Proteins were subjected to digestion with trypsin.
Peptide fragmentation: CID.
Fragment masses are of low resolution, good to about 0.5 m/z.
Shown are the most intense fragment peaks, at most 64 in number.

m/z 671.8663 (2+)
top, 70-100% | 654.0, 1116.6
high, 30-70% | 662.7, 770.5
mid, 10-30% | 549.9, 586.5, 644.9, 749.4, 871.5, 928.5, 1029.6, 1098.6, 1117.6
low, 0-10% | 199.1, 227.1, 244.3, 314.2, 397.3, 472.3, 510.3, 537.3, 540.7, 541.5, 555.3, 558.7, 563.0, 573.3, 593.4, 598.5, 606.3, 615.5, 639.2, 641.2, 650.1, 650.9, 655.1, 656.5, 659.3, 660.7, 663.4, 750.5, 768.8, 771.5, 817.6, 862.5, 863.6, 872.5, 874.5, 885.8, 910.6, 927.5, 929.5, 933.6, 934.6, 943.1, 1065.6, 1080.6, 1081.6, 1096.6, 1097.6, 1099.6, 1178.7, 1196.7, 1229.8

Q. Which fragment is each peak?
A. 510.3 y(4) | 770.5 y(6) | 871.5 y(7) | 928.5 y(8) | 1029.6 y(9) | 1116.6 y(10) | 558.7 y(10)(2+) | 1229.8 y(11) | 615.5 y(11)(2+) | 227.1 b(2) | 314.2 b(3) | 472.3 b(5) | 573.3 b(6) | 1196.7 b(11) | 910.6 y(8)-18 | 1098.6 y(10)-18 | 549.9 y(10)-18(2+) | 397.3 b(4)-18 | 555.3 b(6)-18 | 1065.6 b(10)-18 | 1178.7 b(11)-18 | 199.1 a(2) | 662.7 precursor-18(2+) | 771.5 y(6) 13C | 872.5 y(7) 13C | 929.5 y(8) 13C | 1117.6 y(10) 13C

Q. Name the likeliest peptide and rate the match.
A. ILSTGTPYSYLK
Confidence: secure, 99%
Runners-up: -